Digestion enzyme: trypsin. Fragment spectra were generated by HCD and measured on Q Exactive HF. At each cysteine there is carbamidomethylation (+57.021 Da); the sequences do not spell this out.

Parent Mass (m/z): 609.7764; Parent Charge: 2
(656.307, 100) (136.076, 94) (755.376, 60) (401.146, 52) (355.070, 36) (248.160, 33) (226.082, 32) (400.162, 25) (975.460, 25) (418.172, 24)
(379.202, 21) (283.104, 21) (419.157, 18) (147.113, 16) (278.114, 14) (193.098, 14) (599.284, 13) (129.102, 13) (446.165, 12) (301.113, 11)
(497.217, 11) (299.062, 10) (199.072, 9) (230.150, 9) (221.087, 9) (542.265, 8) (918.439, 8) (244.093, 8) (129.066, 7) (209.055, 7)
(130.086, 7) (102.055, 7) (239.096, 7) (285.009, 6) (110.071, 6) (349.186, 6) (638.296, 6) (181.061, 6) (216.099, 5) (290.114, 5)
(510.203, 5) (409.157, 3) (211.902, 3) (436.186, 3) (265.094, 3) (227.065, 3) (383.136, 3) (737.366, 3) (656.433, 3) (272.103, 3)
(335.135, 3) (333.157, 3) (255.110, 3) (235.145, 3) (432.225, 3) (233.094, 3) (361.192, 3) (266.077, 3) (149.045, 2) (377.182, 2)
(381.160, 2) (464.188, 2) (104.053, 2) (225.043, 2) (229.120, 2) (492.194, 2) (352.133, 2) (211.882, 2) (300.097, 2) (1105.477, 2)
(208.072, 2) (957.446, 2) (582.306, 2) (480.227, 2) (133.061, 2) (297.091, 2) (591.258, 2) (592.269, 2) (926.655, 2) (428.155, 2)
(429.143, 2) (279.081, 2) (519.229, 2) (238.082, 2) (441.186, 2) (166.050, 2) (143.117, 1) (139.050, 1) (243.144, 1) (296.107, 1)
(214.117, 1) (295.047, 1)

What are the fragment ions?
147.113 y1 +K; 248.160 y2 +T; 379.202 y3 +M; 542.265 y4 +Y; 599.284 y5 +G; 656.307 y6 +G; 755.376 y7 +V; 918.439 y8 +Y; 975.460 y9 +G; 244.093 b2 +EN; 301.113 b3 +G; 129.102 y1-H2O; 130.086 y1-NH3; 230.150 y2-H2O; 361.192 y3-H2O; 638.296 y6-H2O; 737.366 y7-H2O; 957.446 y9-H2O; 226.082 b2-H2O; 227.065 b2-NH3; 283.104 b3-H2O; 446.165 b4-H2O; 102.055 a1; 216.099 a2; 214.117 internal-VGG; 233.094 internal-MT; 278.114 internal-GGY; 335.135 internal-NGY; 352.133 internal-GYM; 377.182 internal-GYVG; 409.157 internal-GGYM; 104.053 imm. M; 136.076 imm. Y

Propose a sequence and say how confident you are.
ENGYVGGYMTK
How sure: confident
Close rivals: none

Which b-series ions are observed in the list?
b2 and b3.